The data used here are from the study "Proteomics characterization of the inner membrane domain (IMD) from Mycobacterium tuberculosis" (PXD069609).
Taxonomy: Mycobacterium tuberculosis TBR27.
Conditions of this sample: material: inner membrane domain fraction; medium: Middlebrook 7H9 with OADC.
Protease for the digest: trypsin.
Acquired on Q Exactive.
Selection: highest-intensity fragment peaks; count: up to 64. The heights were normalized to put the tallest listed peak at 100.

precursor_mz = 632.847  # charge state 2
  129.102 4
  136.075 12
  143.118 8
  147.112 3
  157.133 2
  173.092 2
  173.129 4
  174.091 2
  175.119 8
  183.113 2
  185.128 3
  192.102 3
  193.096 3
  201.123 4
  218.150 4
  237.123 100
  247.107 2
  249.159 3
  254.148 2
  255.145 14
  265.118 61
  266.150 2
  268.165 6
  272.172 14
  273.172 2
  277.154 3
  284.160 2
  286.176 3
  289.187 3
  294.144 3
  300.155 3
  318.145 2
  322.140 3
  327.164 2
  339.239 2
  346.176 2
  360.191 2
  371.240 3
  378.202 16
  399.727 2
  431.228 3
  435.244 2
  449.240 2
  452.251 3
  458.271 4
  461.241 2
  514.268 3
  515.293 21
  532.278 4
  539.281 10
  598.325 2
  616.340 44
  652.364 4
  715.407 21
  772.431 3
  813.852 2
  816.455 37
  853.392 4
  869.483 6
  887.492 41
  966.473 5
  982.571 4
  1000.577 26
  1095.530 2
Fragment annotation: immonium Y at 136.075; int LA-CO at 157.133; int AT at 173.092; int TV-CO at 173.129; y1 at 175.119; int TV-H2O at 183.113; int LA at 185.128; int TV at 201.123; a2 at 237.123; b2-H2O at 247.107; int YL-CO at 249.159; y2-NH3 at 255.145; b2 at 265.118; int SVP-H2O at 266.150; int LAT-H2O at 268.165; y2 at 272.172; y2 iso1 at 273.172; int YL at 277.154; int SVP at 284.160; int LAT at 286.176; b3-H2O at 360.191; y3 at 371.240; b3 at 378.202; y8-H2O++ at 399.727; b4-H2O at 431.228; y9-H2O++ at 435.244; b4 at 449.240; y4 at 458.271; y5 at 515.293; b5-H2O at 532.278; y6-H2O at 598.325; y6 at 616.340; y7 at 715.407; y8 at 816.455; y9-H2O at 869.483; y9 at 887.492; y10-H2O at 982.571; y10 at 1000.577
Putative IDs:
  TYLATVTGSVPR [99%]
Modified residues: none | Chemical formula: C56H93N15O18 | Theoretical neutral mass: 1263.6823 Da | Intensity explained: 85% | Cleavages seen: 10 of 11 | Protein: Uncharacterized RNA pseudouridine synthase Rv1711 (Rv1711, P9WHQ1) | Observed mass: 1263.679 Da